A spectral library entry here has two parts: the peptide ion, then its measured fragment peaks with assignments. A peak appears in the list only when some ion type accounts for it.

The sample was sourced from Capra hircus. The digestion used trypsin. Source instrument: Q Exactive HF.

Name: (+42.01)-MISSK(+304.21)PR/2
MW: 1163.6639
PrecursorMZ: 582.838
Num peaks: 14
104.05 367 immonium M
146.06 447 a1
174.06 185 b1
175.12 289 y1
255.15 472 y2-NH3
272.17 505 y2
287.14 222 b2
356.17 194 b3-H2O
439.77 227 y5(2+)
443.20 170 b4-H2O
496.31 233 y6(2+)
791.50 237 y4
878.53 999 y5
991.62 283 y6
Posterior probability: 95%